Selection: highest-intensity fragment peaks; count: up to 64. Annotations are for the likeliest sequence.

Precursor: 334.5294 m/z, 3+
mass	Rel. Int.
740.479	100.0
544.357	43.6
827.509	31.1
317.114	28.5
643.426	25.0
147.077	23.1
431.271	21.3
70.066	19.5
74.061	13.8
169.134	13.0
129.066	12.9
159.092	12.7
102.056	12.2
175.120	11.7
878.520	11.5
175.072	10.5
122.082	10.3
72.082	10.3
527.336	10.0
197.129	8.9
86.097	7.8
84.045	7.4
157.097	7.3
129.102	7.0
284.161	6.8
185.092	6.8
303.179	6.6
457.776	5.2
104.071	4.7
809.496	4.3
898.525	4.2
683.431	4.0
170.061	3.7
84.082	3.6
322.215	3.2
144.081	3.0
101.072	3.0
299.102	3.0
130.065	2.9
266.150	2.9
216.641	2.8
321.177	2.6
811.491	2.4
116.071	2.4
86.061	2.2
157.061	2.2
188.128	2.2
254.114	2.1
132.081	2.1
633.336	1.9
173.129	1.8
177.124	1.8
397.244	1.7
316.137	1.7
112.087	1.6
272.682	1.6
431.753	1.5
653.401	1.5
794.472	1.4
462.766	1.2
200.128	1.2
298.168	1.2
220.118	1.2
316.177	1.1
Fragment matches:
740.479  y6
544.357  y4
827.509  y7
643.426  y5
147.077  a2
431.271  y3
70.066  imm(P)
169.134  int. PV-CO
175.120  y1
175.072  b2
72.082  imm(V)
527.336  y4-NH3
197.129  int. PV
86.097  imm(L/I)
84.045  imm(Q-NH3)
157.097  int. SP-CO
284.161  int. SPV
185.092  int. SP
303.179  y2
457.776  y8++
809.496  y7-H2O
84.082  imm(K-NH3)
322.215  y5++
101.072  imm(Q)
266.150  int. SPV-H2O
157.061  b2-H2O
397.244  int. SPVL
112.087  imm(R-NH3)
272.682  y4++
Putative peptide: SSSPVLKQR (99%)
Mods: none | Matched intensity: 70% | Bond coverage: 8 of 8 | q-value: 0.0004 | Protein's organism: Homo sapiens | Observed mass: 1000.566 Da | Residues whose order the peaks leave open: none

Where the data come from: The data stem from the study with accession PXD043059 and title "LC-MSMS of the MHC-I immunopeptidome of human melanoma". Organism of origin: Homo sapiens. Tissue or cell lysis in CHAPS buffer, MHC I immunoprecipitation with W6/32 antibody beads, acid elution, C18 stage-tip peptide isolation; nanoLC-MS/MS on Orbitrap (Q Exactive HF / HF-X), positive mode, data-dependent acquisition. The sample: extract: MHC class I immunoprecipitated peptides. There was no protease digestion in this experiment.